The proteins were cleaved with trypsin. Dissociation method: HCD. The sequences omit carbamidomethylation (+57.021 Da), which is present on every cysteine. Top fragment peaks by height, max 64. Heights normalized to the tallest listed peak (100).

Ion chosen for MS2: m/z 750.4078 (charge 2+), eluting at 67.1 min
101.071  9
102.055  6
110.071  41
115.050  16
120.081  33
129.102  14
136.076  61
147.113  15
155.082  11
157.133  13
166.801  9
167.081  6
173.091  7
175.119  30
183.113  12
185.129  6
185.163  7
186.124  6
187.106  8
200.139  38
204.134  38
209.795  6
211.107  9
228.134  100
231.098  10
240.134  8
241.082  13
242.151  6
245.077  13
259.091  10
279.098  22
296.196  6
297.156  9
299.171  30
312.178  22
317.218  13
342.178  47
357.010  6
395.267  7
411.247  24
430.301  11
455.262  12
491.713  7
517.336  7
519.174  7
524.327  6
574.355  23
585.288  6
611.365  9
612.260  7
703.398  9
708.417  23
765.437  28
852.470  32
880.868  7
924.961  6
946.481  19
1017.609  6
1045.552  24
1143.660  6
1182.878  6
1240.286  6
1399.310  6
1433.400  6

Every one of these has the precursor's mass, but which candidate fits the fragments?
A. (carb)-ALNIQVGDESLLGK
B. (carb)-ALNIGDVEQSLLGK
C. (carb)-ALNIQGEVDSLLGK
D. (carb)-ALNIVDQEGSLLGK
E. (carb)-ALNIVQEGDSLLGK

Best fit: D

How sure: very high
Ion assignments:
  147.113 y1
  204.134 y2
  317.218 y3
  430.301 y4
  517.336 y5
  574.355 y6
  703.398 y7
  946.481 y9
  1045.552 y10
  115.050 b1
  228.134 b2
  342.178 b3
  455.262 b4
  129.102 y1-H2O
  186.124 y2-H2O
  187.106 y2-NH3
  200.139 a2
  101.071 imm Q
  102.055 imm E